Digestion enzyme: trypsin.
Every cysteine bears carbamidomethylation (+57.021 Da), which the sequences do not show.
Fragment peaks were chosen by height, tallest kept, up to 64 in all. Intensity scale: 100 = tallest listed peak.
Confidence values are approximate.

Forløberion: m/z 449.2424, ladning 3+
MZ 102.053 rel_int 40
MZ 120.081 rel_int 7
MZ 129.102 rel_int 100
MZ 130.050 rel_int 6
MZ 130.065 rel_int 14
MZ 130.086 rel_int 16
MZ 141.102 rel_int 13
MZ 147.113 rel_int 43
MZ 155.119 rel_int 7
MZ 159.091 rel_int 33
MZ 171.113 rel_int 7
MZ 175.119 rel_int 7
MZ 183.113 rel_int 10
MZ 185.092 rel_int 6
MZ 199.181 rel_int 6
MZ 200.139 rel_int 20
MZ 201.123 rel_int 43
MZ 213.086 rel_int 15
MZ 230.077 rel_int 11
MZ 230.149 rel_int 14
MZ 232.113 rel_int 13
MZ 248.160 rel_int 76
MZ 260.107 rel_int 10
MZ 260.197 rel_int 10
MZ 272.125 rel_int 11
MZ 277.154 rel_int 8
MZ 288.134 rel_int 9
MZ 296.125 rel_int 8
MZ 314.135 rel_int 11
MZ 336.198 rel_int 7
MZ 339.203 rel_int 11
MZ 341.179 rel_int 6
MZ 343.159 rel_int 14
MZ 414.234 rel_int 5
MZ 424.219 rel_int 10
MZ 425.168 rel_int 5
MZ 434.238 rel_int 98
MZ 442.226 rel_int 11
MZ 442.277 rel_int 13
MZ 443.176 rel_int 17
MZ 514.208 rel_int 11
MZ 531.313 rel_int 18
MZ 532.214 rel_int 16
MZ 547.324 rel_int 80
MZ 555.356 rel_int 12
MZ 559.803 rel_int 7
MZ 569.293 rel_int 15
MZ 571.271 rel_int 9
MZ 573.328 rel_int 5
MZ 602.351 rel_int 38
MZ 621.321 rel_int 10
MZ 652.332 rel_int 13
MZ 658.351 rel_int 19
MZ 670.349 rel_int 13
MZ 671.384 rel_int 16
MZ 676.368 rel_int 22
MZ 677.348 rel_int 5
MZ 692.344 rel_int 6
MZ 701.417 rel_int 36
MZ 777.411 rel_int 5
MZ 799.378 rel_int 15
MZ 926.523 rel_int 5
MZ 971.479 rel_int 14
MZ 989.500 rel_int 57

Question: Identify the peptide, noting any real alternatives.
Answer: CVGQSIVAAEALK (99%)

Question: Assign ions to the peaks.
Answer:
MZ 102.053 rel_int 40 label unassigned
MZ 120.081 rel_int 7 label unassigned
MZ 129.102 rel_int 100 label y1-H2O
MZ 130.050 rel_int 6 label unassigned
MZ 130.065 rel_int 14 label unassigned
MZ 130.086 rel_int 16 label y1-NH3
MZ 141.102 rel_int 13 label unassigned
MZ 147.113 rel_int 43 label y1
MZ 155.119 rel_int 7 label unassigned
MZ 159.091 rel_int 33 label unassigned
MZ 171.113 rel_int 7 label unassigned
MZ 175.119 rel_int 7 label unassigned
MZ 183.113 rel_int 10 label unassigned
MZ 185.092 rel_int 6 label unassigned
MZ 199.181 rel_int 6 label unassigned
MZ 200.139 rel_int 20 label unassigned
MZ 201.123 rel_int 43 label unassigned
MZ 213.086 rel_int 15 label unassigned
MZ 230.077 rel_int 11 label unassigned
MZ 230.149 rel_int 14 label unassigned
MZ 232.113 rel_int 13 label a2
MZ 248.160 rel_int 76 label unassigned
MZ 260.107 rel_int 10 label b2
MZ 260.197 rel_int 10 label y2
MZ 272.125 rel_int 11 label unassigned
MZ 277.154 rel_int 8 label unassigned
MZ 288.134 rel_int 9 label unassigned
MZ 296.125 rel_int 8 label unassigned
MZ 314.135 rel_int 11 label unassigned
MZ 336.198 rel_int 7 label unassigned
MZ 339.203 rel_int 11 label unassigned
MZ 341.179 rel_int 6 label unassigned
MZ 343.159 rel_int 14 label unassigned
MZ 414.234 rel_int 5 label unassigned
MZ 424.219 rel_int 10 label unassigned
MZ 425.168 rel_int 5 label unassigned
MZ 434.238 rel_int 98 label unassigned
MZ 442.226 rel_int 11 label unassigned
MZ 442.277 rel_int 13 label unassigned
MZ 443.176 rel_int 17 label unassigned
MZ 514.208 rel_int 11 label b5-H2O
MZ 531.313 rel_int 18 label y5
MZ 532.214 rel_int 16 label b5
MZ 547.324 rel_int 80 label unassigned
MZ 555.356 rel_int 12 label unassigned
MZ 559.803 rel_int 7 label unassigned
MZ 569.293 rel_int 15 label unassigned
MZ 571.271 rel_int 9 label unassigned
MZ 573.328 rel_int 5 label unassigned
MZ 602.351 rel_int 38 label y6
MZ 621.321 rel_int 10 label unassigned
MZ 652.332 rel_int 13 label unassigned
MZ 658.351 rel_int 19 label unassigned
MZ 670.349 rel_int 13 label unassigned
MZ 671.384 rel_int 16 label unassigned
MZ 676.368 rel_int 22 label unassigned
MZ 677.348 rel_int 5 label unassigned
MZ 692.344 rel_int 6 label unassigned
MZ 701.417 rel_int 36 label y7
MZ 777.411 rel_int 5 label unassigned
MZ 799.378 rel_int 15 label unassigned
MZ 926.523 rel_int 5 label unassigned
MZ 971.479 rel_int 14 label unassigned
MZ 989.500 rel_int 57 label unassigned

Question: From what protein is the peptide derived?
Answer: Pyruvate dehydrogenase E1 component subunit beta (SMACR_01215, A0A8S8ZN94), residues 264 to 276.